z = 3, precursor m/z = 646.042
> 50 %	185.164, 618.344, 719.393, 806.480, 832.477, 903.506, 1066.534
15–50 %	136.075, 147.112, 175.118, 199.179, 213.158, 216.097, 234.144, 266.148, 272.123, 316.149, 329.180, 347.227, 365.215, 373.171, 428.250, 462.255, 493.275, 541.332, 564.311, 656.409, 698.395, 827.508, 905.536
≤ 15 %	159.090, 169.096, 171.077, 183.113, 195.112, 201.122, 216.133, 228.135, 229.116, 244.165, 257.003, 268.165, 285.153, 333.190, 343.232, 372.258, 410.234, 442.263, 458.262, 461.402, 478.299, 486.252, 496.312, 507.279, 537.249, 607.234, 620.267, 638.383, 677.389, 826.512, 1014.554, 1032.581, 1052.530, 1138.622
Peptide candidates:
1) LVSQLPPAVQALTGVDLSK (99%)
PTMs: none
Chemical formula: C87H150N22O27
Monoisotopic mass: 1935.1041 Da
Bonds covered: 14 of 18
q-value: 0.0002
Measured neutral mass: 1935.104 Da
Annotated peaks:
m/z 147.112: y1
m/z 169.096: int PA
m/z 183.113: int LS-H2O
m/z 185.164: a2
m/z 195.112: int PP
m/z 201.122: int LS
m/z 213.158: b2
m/z 216.097: int SQ
m/z 216.133: y2-H2O
m/z 228.135: int VQ
m/z 229.116: int DL
m/z 234.144: y2
m/z 266.148: int PPA
m/z 268.165: int PAV
m/z 272.123: int GVD
m/z 316.149: int DLS
m/z 329.180: int SQL
m/z 347.227: y3
m/z 365.215: int PPAV
m/z 373.171: int TGVD
m/z 410.234: b4-H2O
m/z 428.250: b4
m/z 462.255: y4
m/z 493.275: int PPAVQ
m/z 507.279: y10-H2O++
m/z 541.332: b5
m/z 564.311: int PPAVQA
m/z 618.344: y6
m/z 638.383: b6
m/z 698.395: y14++
m/z 719.393: y7
m/z 806.480: b8
m/z 832.477: y8
m/z 903.506: y9
m/z 905.536: b9
m/z 1014.554: y10-NH3

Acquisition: Biological source: Mytilus edulis. Recorded for this sample: material: digestive gland mitochondria; extract: phosphoprotein enrichment; treatment: normoxic control. enzyme=trypsin. Instrument used: Q Exactive.